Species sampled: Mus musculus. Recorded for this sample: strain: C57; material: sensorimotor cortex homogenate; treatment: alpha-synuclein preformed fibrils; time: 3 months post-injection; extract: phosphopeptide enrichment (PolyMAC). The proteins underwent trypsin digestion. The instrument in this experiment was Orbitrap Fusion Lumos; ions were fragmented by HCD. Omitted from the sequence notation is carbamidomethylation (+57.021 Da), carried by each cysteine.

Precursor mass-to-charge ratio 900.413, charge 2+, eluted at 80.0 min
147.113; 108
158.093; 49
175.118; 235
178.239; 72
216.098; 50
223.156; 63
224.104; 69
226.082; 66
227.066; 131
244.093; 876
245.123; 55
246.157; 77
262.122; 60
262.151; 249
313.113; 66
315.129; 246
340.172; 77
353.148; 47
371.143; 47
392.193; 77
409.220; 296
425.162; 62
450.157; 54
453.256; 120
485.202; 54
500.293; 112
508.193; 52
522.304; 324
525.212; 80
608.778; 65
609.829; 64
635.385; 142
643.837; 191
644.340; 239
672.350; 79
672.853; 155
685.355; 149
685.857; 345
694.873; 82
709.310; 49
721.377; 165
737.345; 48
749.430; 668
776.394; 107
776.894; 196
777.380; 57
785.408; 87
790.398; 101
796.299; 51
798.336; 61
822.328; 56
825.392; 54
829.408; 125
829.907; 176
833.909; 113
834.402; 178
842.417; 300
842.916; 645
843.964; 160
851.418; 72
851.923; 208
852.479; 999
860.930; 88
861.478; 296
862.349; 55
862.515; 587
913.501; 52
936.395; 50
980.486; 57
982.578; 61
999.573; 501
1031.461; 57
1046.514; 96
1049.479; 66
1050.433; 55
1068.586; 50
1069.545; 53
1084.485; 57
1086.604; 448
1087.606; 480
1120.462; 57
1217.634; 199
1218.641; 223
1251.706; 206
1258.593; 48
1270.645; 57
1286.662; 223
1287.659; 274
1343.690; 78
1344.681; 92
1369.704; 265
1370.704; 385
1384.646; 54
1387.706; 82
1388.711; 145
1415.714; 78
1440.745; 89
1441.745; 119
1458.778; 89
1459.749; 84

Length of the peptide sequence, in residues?
Peptide length = 15 residues.

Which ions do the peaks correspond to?
175.118 [y_1 +R]; 262.151 [y_2 +S]; 409.220 [y_3 +F]; 522.304 [y_4 +L]; 635.385 [y_5 +L]; 749.430 [y_6 +N]; 862.515 [y_7 +I]; 999.573 [y_8 +H]; 500.293 [y_8++]; 1086.604 [y_9 +S]; 1384.646 [y_11 +S(+79.97)M]; 244.093 [b_2 +DQ]; 315.129 [b_3 +A]; 158.093 [y_1-NH3]; 245.123 [y_2-NH3]; 392.193 [y_3-NH3]; 1068.586 [y_9-H2O]; 1286.662 [y_11-H3PO4]; 643.837 [y_11-H3PO4++]; 1387.706 [y_12-H3PO4]; 226.082 [b_2-H2O]; 227.066 [b_2-NH3]; 485.202 [b_5-H3PO4]; 216.098 [a_2]; 851.418 [parent-H3PO4++]; 644.340 [y_11-H3PO4++ iso1]; 1087.606 [y_9 iso1]; 1287.659 [y_11-H3PO4 iso1]

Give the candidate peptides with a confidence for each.
- DQATS(+79.97)MSHINLLFSR (prob. 99%)

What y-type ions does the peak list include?
y1, y2, y3, y4, y5, y6, y7, y8, y9 and y11.

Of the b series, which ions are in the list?
b2 and b3.

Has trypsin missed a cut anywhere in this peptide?
None.

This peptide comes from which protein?
Family with sequence similarity 171, member A1 (Fam171a1, A2ATK9), residues 354 to 368.